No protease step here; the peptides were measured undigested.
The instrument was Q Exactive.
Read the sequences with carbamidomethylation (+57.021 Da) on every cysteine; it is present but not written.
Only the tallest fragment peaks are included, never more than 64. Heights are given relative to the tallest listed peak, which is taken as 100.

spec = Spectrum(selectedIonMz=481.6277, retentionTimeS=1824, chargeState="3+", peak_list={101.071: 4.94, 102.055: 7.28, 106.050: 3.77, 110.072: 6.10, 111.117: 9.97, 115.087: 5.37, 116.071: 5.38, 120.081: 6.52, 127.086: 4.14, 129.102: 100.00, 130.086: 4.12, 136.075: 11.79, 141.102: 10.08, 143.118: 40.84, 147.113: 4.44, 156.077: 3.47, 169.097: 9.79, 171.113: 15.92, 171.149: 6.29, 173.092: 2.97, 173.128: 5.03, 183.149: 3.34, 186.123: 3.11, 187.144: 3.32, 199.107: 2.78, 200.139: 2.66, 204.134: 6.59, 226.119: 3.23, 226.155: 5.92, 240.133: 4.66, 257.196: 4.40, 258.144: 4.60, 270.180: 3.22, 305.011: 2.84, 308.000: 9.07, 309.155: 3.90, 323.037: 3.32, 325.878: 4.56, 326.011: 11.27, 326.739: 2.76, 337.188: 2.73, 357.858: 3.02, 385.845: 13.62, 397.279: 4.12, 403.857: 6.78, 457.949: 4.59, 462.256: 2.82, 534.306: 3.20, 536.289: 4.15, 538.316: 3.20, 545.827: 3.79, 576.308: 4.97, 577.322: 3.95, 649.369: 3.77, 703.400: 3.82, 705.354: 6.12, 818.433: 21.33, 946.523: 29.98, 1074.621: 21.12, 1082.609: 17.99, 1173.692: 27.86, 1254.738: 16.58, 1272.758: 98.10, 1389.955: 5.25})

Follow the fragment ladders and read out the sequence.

Charge 3+ and m/z 481.6277 put the neutral mass of the precursor at 1441.861 Da.

y series (read from the C-terminus; start 19.018, water plus a proton):
y1 147.113: +128.095 = K
y2 204.134: +57.021 = G
y ion 576.308: +372.174 = a mass that would fit W + W
y ion 705.354: +129.046 = E
y ion 818.433: +113.079 = L/I
y ion 946.523: +128.090 = K
y ion 1074.621: +128.098 = K
y ion 1173.692: +99.071 = V
y ion 1272.758: +99.066 = V
Final y -> MH+: 170.11 = a gap, perhaps A + V, or G + L/I

b ladder, starting at 1.007 for a proton, read from the N-terminus:
b2 171.113: +170.106 = a gap, perhaps A + V, or G + L/I
b3 270.180: +99.067 = V

Sequence with mass gaps: <170.106>VVKKLE<372.174>GK. Read L as L or I.

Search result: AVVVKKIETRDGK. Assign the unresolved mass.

170.106: AV, 170.106 by calculation
372.174: TRD, 372.176 by calculation
Peptide mass: 1441.862 Da (calculated).

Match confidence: near certain, 99%
Fragment matches:
y1	147.113
y2	204.134
y5	576.308
y6	705.354
y7	818.433
y8	946.523
y9	1074.621
y10	1173.692
y11	1272.758
y12+++	457.949
b2	171.113
b3	270.180
y1-H2O	129.102
y1-NH3	130.086
y2-H2O	186.123
y11-H2O	1254.738
a2	143.118
KK internal	257.196
imm. E	102.055